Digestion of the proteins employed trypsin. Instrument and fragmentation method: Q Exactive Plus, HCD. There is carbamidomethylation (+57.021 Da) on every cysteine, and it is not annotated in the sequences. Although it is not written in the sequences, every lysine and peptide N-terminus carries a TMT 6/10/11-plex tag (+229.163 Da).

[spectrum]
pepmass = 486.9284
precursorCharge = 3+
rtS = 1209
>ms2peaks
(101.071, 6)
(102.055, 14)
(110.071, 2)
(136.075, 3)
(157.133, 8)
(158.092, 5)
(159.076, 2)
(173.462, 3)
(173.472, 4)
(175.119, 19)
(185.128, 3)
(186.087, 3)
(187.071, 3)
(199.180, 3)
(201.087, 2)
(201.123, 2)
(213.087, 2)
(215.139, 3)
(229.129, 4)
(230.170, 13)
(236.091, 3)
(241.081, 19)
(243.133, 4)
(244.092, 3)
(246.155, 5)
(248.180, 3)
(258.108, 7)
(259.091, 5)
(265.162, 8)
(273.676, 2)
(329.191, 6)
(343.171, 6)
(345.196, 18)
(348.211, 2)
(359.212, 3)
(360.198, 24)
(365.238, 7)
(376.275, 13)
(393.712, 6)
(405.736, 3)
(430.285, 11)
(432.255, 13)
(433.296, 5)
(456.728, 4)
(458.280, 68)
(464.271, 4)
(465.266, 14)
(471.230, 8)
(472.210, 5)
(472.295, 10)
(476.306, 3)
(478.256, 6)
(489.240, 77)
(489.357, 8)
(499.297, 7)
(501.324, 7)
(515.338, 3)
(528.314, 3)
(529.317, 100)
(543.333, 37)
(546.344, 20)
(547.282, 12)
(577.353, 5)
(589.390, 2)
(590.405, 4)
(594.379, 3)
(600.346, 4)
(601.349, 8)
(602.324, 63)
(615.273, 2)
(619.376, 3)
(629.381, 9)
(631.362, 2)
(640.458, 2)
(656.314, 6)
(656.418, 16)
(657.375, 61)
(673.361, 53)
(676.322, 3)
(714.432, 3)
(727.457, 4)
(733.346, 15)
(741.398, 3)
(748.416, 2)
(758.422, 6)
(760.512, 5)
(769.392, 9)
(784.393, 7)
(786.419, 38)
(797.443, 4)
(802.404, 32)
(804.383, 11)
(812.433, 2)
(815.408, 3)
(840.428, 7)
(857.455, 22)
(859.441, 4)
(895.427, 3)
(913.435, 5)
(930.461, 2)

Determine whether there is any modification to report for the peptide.
No, nothing to report.

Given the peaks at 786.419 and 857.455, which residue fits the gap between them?
The gap equals 71.036 and corresponds to alanine (A), which has a residue mass of 71.037.

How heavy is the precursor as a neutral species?
1457.763 Da, calculated as (m/z − 1.00728) × 3.

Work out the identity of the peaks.
175.12 y1 +R, 246.16 y2 +A, 360.20 y3 +N, 489.24 y4 +E, 602.32 y5 +I, 673.36 y6 +A, 802.40 y7 +E, 930.46 y8 +Q, 345.20 b1 +D, 458.28 b2 +L, 529.32 b3 +A, 657.38 b4 +Q, 786.42 b5 +E, 857.46 b6 +A, 158.09 y1-NH3, 229.13 y2-NH3, 343.17 y3-NH3, 471.23 y4-H2O, 472.21 y4-NH3, 784.39 y7-H2O, 913.44 y8-NH3, 456.73 y8-H2O(2+), 769.39 b5-NH3, 840.43 b6-NH3, 430.29 a2, 501.32 a3, 629.38 a4, 758.42 a5, 157.13 int(LA-CO), 185.13 int(LA), 186.09 int(NA), 201.09 int(EA), 215.14 int(IE-CO), 243.13 int(IE), 244.09 int(EN), 258.11 int(QE), 101.07 imm Q, 102.06 imm E, 230.17 tag ion

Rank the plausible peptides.
- DLAQEAIENAR	very strong, 99%

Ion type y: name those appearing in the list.
y1, y2, y3, y4, y5, y6, y7 and y8.

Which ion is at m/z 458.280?
The signal at m/z 458.280 corresponds to b2, namely the first 2 residues (DL), charge 1+.

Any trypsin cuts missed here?
None were missed.